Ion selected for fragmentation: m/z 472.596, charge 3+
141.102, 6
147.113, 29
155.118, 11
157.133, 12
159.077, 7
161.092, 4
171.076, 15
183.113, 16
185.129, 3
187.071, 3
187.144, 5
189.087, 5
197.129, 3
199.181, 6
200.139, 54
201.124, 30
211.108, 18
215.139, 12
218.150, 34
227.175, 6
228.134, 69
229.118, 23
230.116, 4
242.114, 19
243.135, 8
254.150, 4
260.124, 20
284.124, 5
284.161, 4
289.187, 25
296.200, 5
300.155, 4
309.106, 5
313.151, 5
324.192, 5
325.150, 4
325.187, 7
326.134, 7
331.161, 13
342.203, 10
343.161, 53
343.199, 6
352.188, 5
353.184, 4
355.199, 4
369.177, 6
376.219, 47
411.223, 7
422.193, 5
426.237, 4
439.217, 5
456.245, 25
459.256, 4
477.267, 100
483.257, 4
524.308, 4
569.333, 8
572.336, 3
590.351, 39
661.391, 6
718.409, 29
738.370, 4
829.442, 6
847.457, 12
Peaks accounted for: 477.267 -> y5+, 228.134 -> b2+, 200.139 -> a2+, 343.161 -> b3+, 376.219 -> y4+, 590.351 -> y6+, 218.150 -> y2+, 201.124 -> y2-NH3+, 718.409 -> y8+, 147.113 -> y1+, 456.245 -> b4+, 289.187 -> y3+, 229.118 -> LD internal, 260.124 -> TSA internal, 242.114 -> TSA-H2O internal, 211.108 -> b2-NH3+, 171.076 -> TS-H2O internal, 331.161 -> TSAA internal, 847.457 -> y9+, 215.139 -> IT internal, 157.133 -> AI-CO internal, 342.203 -> LDL internal, 569.333 -> b5+, 243.135 -> LE internal, 326.134 -> b3-NH3+, 159.077 -> SA internal, 829.442 -> y9-H2O+, 661.391 -> y7+, 199.181 -> LL-CO internal, 343.199 -> GAIT internal, 227.175 -> LL internal, 439.217 -> b4-NH3+, 187.144 -> IT-CO internal, 189.087 -> TS internal, 325.150 -> b3-H2O+, 459.256 -> y5-H2O+, 161.092 -> TS-CO internal, 300.155 -> LEG internal, 738.370 -> b7-NH3+, 572.336 -> y6-H2O+, 197.129 -> IT-H2O internal, 187.071 -> EG internal, 185.129 -> AI internal
Match: NLDLLEGAITSAAK
Confidence: near certain
PTMs: none; Formula: C61H106N16O22; Theoretical neutral mass: 1414.7668 Da; Bond coverage: 12 of 13; Source protein: Pantetheinase (VNN1, F6Z129); Position in protein: 57-70; Species: Equus caballus

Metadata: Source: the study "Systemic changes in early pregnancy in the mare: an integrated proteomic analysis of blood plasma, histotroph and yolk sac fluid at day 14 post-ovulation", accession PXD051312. The material is from Equus caballus. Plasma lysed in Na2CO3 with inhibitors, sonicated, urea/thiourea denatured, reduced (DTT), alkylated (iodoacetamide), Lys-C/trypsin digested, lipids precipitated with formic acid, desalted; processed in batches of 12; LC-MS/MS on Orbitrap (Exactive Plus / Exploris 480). Peptides were generated by digestion with trypsin. Fragmentation was carried out by HCD.